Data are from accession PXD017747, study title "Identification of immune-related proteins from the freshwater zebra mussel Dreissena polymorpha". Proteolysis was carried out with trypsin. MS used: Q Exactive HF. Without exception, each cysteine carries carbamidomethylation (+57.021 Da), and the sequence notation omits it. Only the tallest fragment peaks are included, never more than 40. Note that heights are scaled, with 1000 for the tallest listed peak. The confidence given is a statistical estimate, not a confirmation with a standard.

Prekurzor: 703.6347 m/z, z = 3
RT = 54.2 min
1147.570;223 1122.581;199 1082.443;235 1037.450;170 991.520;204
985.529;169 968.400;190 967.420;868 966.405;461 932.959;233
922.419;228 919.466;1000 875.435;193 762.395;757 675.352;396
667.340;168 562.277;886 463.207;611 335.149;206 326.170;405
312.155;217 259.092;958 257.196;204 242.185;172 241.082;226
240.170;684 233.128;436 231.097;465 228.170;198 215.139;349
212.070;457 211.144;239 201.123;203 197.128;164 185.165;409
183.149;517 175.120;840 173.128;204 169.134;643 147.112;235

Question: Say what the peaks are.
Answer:
175.12,y1
335.15,y2
463.21,y3
562.28,y4
675.35,y5
762.40,y6
922.42,y7
1037.45,y8
259.09,b2
241.08,b2-H2O
231.10,a2
312.16,int PVD

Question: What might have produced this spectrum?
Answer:
1. EEIPVDNAGM(+15.99)DCSIVQCR (prob. 90%)

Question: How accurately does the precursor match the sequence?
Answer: Since the calculated m/z is 703.6397, the error works out to -7.1 ppm.

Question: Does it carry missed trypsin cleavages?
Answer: None were missed.